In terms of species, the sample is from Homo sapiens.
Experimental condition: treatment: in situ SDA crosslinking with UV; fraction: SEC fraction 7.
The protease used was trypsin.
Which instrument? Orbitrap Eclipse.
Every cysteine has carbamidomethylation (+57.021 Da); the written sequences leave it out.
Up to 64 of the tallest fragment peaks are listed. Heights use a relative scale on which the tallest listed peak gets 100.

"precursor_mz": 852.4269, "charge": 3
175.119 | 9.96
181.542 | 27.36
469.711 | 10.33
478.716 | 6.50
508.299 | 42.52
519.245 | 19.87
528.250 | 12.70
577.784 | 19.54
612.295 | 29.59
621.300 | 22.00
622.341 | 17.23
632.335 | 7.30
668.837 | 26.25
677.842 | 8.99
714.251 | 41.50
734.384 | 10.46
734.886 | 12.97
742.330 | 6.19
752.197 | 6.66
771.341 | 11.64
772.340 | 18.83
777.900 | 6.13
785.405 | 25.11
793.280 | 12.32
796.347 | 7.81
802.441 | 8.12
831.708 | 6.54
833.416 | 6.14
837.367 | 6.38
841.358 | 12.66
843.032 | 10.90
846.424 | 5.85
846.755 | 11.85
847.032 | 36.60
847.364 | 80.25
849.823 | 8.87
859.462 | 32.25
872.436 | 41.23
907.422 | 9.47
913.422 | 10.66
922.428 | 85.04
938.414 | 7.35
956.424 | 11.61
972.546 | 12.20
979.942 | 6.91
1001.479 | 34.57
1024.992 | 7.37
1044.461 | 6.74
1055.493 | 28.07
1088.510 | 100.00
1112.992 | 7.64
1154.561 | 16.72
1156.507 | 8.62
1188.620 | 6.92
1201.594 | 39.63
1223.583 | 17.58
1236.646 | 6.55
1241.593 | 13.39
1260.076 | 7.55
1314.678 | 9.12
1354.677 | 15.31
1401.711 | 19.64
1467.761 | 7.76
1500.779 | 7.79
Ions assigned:
y1	175.12
y4	508.30
y5	622.34
y6	785.41
y7	872.44
y8	1001.48
y9	1088.51
y10	1201.59
y11	1314.68
y12	1401.71
y13	1500.78
b6	772.34
b8	956.42
b8^2	478.72
b9	1055.49
b9^2	528.25
b10	1154.56
b10^2	577.78
b11	1241.59
b11^2	621.30
b12	1354.68
b12^2	677.84
b13	1467.76
b13^2	734.38
b14^2	777.90
b8-18	938.41
b8-18^2	469.71
b9-18^2	519.25
b11-18	1223.58
b11-18^2	612.30
b12-18^2	668.84
b15-18^2	833.42
precursor-18^3	846.42
precursor-17^3	846.76
b13^2+i	734.89
Top hit: RTPEQCPSVVSLLSESYNPHVR [0.99]
Mods: only the fixed ones
Formula: C109H175N33O36S
Error: -0.4 ppm
Matched intensity: 58%
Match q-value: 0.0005
Organism: Homo sapiens
Precursor neutral mass: 2554.259 Da